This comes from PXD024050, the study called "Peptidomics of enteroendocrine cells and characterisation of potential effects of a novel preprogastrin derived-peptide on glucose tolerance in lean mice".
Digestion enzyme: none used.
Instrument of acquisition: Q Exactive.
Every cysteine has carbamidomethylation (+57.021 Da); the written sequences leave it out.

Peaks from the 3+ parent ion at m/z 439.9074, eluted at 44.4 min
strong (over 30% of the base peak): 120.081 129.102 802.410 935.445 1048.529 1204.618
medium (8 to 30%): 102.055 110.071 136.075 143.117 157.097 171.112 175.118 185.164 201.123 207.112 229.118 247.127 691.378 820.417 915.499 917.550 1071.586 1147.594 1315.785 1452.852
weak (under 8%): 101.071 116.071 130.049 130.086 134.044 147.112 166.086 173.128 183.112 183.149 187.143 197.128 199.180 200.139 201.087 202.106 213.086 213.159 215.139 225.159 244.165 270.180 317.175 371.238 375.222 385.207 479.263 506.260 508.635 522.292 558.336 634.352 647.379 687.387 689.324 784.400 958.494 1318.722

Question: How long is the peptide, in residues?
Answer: A total of 12 residues.

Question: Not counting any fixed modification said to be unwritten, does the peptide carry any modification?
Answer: No, none.

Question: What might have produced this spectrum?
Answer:
#1 IGVLDEGKMKLD - 99%

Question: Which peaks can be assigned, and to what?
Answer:
| m/z | ion |
|---|---|
| 129.102 | GV-CO internal |
| 1204.618 | y11 |
| 1048.529 | y9 |
| 935.445 | y8 |
| 802.410 | y7-H2O |
| 820.417 | y7 |
| 691.378 | y6 |
| 1147.594 | y10 |
| 157.097 | GV internal |
| 171.112 | b2 |
| 1071.586 | b10 |
| 229.118 | y2-H2O |
| 143.117 | a2 |
| 185.164 | VL-CO internal |
| 247.127 | y2 |
| 102.055 | imm(E) |
| 634.352 | y5 |
| 375.222 | y3 |
| 270.180 | b3 |
| 506.260 | y4 |
| 385.207 | GVLD internal |
| 213.159 | VL internal |
| 134.044 | y1 |

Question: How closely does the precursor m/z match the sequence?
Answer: Theoretical m/z 439.9076; mass error -0.5 ppm.